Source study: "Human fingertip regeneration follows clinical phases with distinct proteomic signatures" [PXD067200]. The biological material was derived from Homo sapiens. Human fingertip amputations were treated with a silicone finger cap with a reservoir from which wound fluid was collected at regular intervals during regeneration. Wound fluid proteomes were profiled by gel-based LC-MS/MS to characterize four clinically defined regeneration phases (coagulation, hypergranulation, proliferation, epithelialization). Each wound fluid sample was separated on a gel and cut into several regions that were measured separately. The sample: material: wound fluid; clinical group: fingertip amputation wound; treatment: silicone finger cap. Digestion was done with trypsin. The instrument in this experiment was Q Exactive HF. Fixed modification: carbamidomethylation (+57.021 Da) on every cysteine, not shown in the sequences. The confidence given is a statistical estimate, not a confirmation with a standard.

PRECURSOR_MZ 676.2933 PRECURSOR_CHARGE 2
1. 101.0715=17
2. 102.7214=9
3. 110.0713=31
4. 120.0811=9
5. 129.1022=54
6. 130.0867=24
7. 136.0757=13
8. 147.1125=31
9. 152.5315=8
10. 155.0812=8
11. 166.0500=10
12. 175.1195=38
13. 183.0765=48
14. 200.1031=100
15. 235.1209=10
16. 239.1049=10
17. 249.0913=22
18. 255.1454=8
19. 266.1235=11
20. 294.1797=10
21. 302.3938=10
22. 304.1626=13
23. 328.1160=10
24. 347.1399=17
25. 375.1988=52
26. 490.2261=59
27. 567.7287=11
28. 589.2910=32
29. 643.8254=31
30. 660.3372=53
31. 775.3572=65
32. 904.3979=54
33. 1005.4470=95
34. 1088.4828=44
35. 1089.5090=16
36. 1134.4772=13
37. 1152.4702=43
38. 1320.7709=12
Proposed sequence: AQM[Oxidation]TEDAVDAER (prob. 99%)
Chemical formula: C52H86N16O24S
Calculated mass: 1350.5722 Da
Matched intensity: 70%
Bonds covered: 10 of 11
Source protein: Complement C3 (C3, P01024)
Organism: Homo sapiens
Neutral mass: 1350.572 Da
Annotation:
101.07,imm(Q)
175.12,y1
183.08,b2-NH3
200.10,b2
249.09,internal-M[Oxidation]T
304.16,y2
347.14,b3
375.20,y3
490.23,y4
589.29,y5
660.34,y6
775.36,y7
904.40,y8
1005.45,y9
1088.48,y10-CH4SO
1134.48,y10-H2O
1152.47,y10